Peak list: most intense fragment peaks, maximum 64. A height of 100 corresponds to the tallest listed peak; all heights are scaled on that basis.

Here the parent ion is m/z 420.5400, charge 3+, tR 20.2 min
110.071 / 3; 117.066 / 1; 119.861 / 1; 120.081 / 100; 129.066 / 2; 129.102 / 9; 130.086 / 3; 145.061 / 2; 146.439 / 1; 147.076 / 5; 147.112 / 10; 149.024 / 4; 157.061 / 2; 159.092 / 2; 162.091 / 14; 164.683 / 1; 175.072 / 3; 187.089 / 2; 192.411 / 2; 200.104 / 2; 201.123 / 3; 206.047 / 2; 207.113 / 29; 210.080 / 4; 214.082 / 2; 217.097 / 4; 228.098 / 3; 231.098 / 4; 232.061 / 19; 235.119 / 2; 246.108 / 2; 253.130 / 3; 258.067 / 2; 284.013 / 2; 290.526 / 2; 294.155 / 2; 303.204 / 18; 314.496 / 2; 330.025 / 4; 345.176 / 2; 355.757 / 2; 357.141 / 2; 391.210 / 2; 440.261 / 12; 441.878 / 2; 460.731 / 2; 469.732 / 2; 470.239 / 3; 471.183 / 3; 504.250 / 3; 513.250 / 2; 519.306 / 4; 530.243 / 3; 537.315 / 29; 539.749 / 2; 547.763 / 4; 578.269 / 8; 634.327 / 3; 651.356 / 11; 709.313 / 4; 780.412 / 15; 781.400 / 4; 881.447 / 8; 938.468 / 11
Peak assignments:
- 147.112: y1 +K
- 303.204: y3 +GV
- 440.261: y4 +H
- 537.315: y5 +P
- 651.356: y6 +N
- 881.447: y8 +TE
- 938.468: y9 +G
- 469.732: y9++
- 513.250: y10++ +S
- 129.102: y1-H2O
- 130.086: y1-NH3
- 634.327: y6-NH3
- 460.731: y9-H2O++
- 504.250: y10-H2O++
- 547.763: y11-H2O++
- 217.097: b2-H2O
- 207.113: a2
- 117.066: SG-CO internal
- 145.061: SG internal
- 147.076: SS-CO internal
- 157.061: SS-H2O internal
- 175.072: SS internal
- 228.098: SGT-H2O internal
- 231.098: TE internal
- 235.119: PH internal
- 246.108: SGT internal
- 294.155: HGV internal
- 391.210: PHGV internal
- 110.071: imm H
- 120.081: imm F
Possible identities:
1. FSSGTENPHGVK (prob. 99%)
Modified residues: none
Monoisotopic mass: 1258.5942 Da
Precursor mass error: +3.1 ppm
Intensity explained: 69%
Residues the ladder does not order: F1-S2, T5-E6, G10-V11

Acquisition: The biological material was derived from Homo sapiens. Fragmentation | HCD.